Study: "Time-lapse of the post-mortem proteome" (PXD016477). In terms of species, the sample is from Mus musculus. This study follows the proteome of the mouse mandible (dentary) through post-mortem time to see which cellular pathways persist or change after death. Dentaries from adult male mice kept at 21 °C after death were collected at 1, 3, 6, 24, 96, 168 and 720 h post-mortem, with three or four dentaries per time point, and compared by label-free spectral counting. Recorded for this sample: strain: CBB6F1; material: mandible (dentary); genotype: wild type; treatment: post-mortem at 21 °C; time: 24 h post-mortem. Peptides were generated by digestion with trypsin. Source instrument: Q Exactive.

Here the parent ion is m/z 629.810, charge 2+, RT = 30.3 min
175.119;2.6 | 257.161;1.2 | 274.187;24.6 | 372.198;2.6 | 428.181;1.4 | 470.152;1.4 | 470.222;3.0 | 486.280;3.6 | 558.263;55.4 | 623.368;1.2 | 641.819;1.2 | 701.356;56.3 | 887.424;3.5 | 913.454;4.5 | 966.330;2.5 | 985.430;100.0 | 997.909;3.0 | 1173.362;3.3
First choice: SAGRADPSQDVR [probable, 90%]
Modified residues: none | Calculated monoisotopic mass: 1257.6062 Da | Matched intensity: 91% | Backbone bonds with an ion: 4 of 11 | From protein: Collagen alpha-1(VI) chain (Col6a1, Q04857) | Protein's organism: Mus musculus | Precursor neutral mass: 1257.605 Da
Explained peaks:
y1+: 175.119
y2+: 274.187
y6+: 701.356
y8+: 887.424
b4+: 372.198
b6+: 558.263
b10+: 985.430
y2-NH3+: 257.161